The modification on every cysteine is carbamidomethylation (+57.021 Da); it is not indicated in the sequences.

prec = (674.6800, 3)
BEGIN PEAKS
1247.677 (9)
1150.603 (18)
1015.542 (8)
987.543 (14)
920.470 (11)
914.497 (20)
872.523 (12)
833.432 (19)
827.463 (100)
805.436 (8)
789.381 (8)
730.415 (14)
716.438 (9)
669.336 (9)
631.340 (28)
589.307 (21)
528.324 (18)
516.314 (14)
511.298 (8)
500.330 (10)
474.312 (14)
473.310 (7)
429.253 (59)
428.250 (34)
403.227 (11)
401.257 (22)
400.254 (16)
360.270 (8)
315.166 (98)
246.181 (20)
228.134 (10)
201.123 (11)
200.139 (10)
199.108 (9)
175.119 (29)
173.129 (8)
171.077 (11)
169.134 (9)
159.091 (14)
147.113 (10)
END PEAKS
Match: YTRPAPFSSTSPVDILDR
How sure: 0.99
Chemical formula: C90H140N24O29; Monoisotopic mass: 2021.0218 Da; Error: -1.8 ppm; Bond coverage: 11 of 17; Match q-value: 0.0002; Residues the ladder does not order: Y1-A5, P6-F7, L16-D17
What each peak is: 175.119: y(1), 403.227: y(3), 516.314: y(4), 589.307: b(5), 631.340: y(5), 669.336: b(6)-17, 730.415: y(6), 805.436: a(7), 827.463: y(7), 833.432: b(7), 914.497: y(8), 920.470: b(8), 1015.542: y(9)

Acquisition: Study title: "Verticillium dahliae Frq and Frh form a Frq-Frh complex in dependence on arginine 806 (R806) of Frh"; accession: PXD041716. The analysed material came from Verticillium dahliae JR2. Experimental condition: strain: JR2; material: mycelium; medium: simulated xylem medium; time: 2 days; extract: GFP pull-down eluate. The sample was digested using trypsin. The measurements were made on Q Exactive HF. Where isotope peaks gave a fragment's charge, it was converted to its singly charged m/z.